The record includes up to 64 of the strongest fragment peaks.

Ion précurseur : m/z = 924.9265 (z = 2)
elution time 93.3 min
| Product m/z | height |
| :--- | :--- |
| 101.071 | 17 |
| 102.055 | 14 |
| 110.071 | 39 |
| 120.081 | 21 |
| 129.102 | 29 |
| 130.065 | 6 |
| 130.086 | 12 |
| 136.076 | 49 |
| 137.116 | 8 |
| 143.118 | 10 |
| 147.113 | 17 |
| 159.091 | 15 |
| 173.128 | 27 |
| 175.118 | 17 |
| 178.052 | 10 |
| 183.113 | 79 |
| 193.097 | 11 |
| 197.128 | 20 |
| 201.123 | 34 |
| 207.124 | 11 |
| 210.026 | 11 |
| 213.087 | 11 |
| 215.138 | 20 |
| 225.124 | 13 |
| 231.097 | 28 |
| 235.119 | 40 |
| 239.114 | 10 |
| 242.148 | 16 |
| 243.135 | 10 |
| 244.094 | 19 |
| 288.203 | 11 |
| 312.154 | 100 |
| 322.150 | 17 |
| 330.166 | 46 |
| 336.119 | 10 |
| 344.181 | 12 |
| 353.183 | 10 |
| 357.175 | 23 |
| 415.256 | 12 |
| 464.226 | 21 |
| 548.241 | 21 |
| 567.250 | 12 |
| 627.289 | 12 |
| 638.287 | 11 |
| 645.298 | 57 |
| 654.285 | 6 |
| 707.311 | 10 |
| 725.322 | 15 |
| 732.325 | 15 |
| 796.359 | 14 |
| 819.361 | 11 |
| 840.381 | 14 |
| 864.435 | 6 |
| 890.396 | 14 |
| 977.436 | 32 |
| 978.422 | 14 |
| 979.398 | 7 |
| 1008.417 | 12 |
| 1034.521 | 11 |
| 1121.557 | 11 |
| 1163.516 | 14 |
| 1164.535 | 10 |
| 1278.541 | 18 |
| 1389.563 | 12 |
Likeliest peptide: VTEIQDWSASSPHSAAY, 0.99
Elemental formula: C81H117N21O29
Theoretical neutral mass: 1847.8326 Da
Source protein: E3 ubiquitin-protein ligase MIB1 (MIB1, Q86YT6)
Position in protein: 178-194
Labelled peaks: 548.241 is y_5, 645.298 is y_6, 732.325 is y_7, 819.361 is y_8, 890.396 is y_9, 977.436 is y_10, 1163.516 is y_11, 1278.541 is y_12, 201.123 is b_2, 330.166 is b_3, 627.289 is y_6-H2O, 1389.563 is y_13-NH3, 183.113 is b_2-H2O, 312.154 is b_3-H2O, 173.128 is a_2, 207.124 is internal PH-CO, 213.087 is internal TE-H2O, 215.138 is internal EI-CO, 225.124 is internal EI-H2O, 231.097 is internal TE, 235.119 is internal PH, 242.148 is internal IQ, 243.135 is internal EI, 244.094 is internal QD, 322.150 is internal SPH, 344.181 is internal TEI, 357.175 is internal IQD, 464.226 is internal PHSAA, 101.071 is Q immonium, 102.055 is E immonium, 110.071 is H immonium, 136.076 is Y immonium, 159.091 is W immonium

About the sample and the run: Sample source (organism): Homo sapiens. The sample: material: breast tumour tissue (FFPE) spiked with super-SILAC mix. Fragmentation by HCD.